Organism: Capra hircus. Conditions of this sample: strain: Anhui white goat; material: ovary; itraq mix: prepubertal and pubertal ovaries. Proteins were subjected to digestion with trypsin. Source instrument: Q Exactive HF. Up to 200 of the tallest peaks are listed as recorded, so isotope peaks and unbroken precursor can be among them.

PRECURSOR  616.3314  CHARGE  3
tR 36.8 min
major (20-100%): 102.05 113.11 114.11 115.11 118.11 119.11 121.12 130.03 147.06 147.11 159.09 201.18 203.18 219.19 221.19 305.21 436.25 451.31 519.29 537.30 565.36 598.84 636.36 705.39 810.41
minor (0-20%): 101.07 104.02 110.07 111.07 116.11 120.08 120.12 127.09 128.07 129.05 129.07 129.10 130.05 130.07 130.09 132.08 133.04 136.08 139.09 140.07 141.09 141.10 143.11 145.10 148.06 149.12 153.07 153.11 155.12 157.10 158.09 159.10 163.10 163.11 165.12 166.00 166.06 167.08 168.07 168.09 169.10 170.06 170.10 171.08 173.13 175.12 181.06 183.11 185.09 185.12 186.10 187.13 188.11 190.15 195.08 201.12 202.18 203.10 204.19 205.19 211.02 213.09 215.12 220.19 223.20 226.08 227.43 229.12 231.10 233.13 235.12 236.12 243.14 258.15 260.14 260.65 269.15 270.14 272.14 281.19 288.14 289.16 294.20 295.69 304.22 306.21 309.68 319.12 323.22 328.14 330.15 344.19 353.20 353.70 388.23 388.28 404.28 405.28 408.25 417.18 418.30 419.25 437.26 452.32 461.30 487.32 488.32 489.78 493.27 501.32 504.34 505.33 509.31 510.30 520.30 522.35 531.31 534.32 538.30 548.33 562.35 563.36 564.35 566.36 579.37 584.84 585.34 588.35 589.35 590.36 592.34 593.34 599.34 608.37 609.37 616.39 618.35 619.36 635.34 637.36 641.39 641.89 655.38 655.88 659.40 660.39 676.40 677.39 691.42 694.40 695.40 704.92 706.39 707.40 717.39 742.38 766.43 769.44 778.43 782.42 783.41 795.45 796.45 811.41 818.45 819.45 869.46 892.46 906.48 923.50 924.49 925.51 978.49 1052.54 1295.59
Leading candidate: [+304.2054]-MTVC[+71.0371]LETENK[+304.2054] (prob. 0.90)
Modifications: an iTRAQ 8-plex tag on the N-terminus, propionamide on C4 and an iTRAQ 8-plex tag on K10; Precursor mass error: -3.6 ppm; Bond coverage: 9 of 9; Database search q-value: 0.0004
Interpreted peaks: 451.31 -> y1 +K[+304.2054], 565.36 -> y2 +N, 694.40 -> y3 +E, 795.45 -> y4 +T, 924.49 -> y5 +E, 519.29 -> y6++ +L, 436.25 -> b1 +[+304.2054]-M, 537.30 -> b2 +T, 636.36 -> b3 +V, 810.41 -> b4 +C[+71.0371], 923.50 -> b5 +L, 1052.54 -> b6 +E, 548.33 -> y2-NH3, 906.48 -> y5-H2O, 618.35 -> b3-H2O, 408.25 -> a1, 608.37 -> a3, 782.42 -> a4, 417.18 -> int C[+71.0371]LE, 102.05 -> imm E, 305.21 -> intact tag, 113.11 -> reporter, 114.11 -> reporter, 115.11 -> reporter, 116.11 -> reporter, 118.11 -> reporter, 119.11 -> reporter, 120.12 -> reporter, 121.12 -> reporter, 306.21 -> intact tag 13C, 437.26 -> b1 13C, 452.32 -> y1 13C, 538.30 -> b2 13C, 566.36 -> y2 13C, 609.37 -> a3 13C, 619.36 -> b3-H2O 13C, 637.36 -> b3 13C, 695.40 -> y3 13C, 783.41 -> a4 13C